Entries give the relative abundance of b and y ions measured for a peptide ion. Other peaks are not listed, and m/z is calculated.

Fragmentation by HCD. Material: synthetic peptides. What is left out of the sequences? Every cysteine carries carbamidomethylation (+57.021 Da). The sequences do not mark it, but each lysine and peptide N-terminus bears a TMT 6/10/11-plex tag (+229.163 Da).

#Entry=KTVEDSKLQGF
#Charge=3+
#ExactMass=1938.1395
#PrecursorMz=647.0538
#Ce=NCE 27
ProductMz, INTENSITY, Ion
166.086, 8, y1+
223.108, 5, y2+
294.218, 11, b1++
344.742, 14, b2++
351.166, 5, y3+
394.276, 29, b3++
458.797, 28, b4++
464.250, 2, y4+
516.310, 100, b5++
559.827, 6, b6++
587.428, 3, b1+
738.455, 11, b7++
787.544, 2, b3+
794.997, 11, b8++
821.508, 2, y5+
859.027, 3, b9++
908.540, 25, y6+
1023.567, 6, y7+
1031.614, 2, b5+
1152.610, 6, y8+
1251.678, 2, y9+
//

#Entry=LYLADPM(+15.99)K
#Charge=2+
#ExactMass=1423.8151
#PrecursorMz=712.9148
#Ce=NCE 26
ProductMz, INTENSITY, Ion
343.254, 16, b1+
376.276, 12, y1+
506.318, 12, b2+
619.402, 13, b3+
620.364, 78, y3+
690.439, 10, b4+
735.391, 5, y4+
805.466, 100, b5+
919.512, 5, y6+
1049.554, 2, b7+
1082.575, 9, y7+
//

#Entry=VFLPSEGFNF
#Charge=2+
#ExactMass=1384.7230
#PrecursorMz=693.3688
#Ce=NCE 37
ProductMz, INTENSITY, Ion
166.086, 6, y1+
280.129, 7, y2+
329.239, 18, b1+
476.307, 54, b2+
589.391, 100, b3+
686.444, 2, b4+
773.476, 13, b5+
902.518, 14, b6+
959.540, 32, b7+
1106.608, 3, b8+
//

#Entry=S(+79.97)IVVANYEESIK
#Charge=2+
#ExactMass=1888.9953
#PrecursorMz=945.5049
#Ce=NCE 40
ProductMz, INTENSITY, Ion
376.276, 100, y1+
397.169, 40, b1+
489.360, 25, y2+
510.253, 1, b2+
576.392, 36, y3+
609.321, 16, b3+
705.434, 17, y4+
708.389, 7, b4+
779.427, 2, b5+
834.477, 10, y5+
893.469, 2, b6+
997.540, 7, y6+
1111.583, 5, y7+
1182.620, 8, y8+
1281.689, 5, y9+
1380.757, 3, y10+
1493.841, 1, y11+
//

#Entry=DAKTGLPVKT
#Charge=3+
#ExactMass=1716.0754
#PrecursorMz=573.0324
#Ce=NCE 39
ProductMz, INTENSITY, Ion
120.066, 2, y1+
337.226, 9, y4++
345.197, 59, b1+
387.250, 16, b3++
416.234, 13, b2+
422.279, 1, y6++
437.774, 15, b4++
466.284, 91, b5++
477.323, 47, y2+
522.826, 100, b6++
571.353, 17, b7++
576.392, 14, y3+
620.887, 21, b8++
651.431, 4, y8++
673.445, 85, y4+
686.950, 20, y9++
773.492, 8, b3+
786.529, 5, y5+
843.550, 10, y6+
874.540, 2, b4+
931.561, 10, b5+
944.598, 7, y7+
1044.645, 14, b6+
1141.698, 1, b7+
1240.767, 3, b8+
//

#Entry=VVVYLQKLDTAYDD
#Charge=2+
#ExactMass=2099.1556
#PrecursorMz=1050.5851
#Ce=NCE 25
ProductMz, INTENSITY, Ion
329.239, 21, b1+
428.307, 17, b2+
527.375, 20, b3+
644.923, 16, b7++
690.439, 16, b4+
701.465, 22, b8++
758.979, 87, b9++
803.523, 13, b5+
809.503, 22, b10++
845.021, 54, b11++
926.553, 54, b12++
931.581, 10, b6+
984.066, 100, b13++
1169.589, 9, y8+
1288.839, 5, b7+
1297.647, 10, y9+
1401.923, 5, b8+
1410.731, 6, y10+
1573.795, 10, y11+
1672.863, 6, y12+
1771.932, 4, y13+
//

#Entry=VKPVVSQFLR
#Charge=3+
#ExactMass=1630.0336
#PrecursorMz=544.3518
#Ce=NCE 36
ProductMz, INTENSITY, Ion
175.119, 65, y1+
288.203, 4, y2+
329.239, 26, b1+
343.752, 72, b2++
392.278, 4, b3++
435.271, 4, y3+
441.812, 41, b4++
473.279, 2, y8++
491.347, 36, b5++
534.863, 28, b6++
563.330, 4, y4+
598.892, 100, b7++
650.362, 21, y5+
651.908, 63, y9++
672.426, 51, b8++
686.497, 6, b2+
728.968, 20, b9++
749.430, 22, y6+
848.499, 7, y7+
882.618, 2, b4+
945.552, 82, y8+
981.686, 3, b5+
1068.718, 3, b6+
1196.777, 3, b7+
1302.810, 3, y9+
1343.845, 1, b8+
//

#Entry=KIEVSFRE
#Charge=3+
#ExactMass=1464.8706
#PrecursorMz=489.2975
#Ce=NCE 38
ProductMz, INTENSITY, Ion
148.060, 15, y1+
294.218, 26, b1++
304.162, 5, y2+
350.760, 15, b2++
415.281, 75, b3++
451.230, 5, y3+
464.815, 45, b4++
508.331, 100, b5++
538.262, 14, y4+
581.865, 34, b6++
587.428, 3, b1+
637.330, 35, y5+
766.373, 16, y6+
829.555, 4, b3+
879.457, 20, y7+
//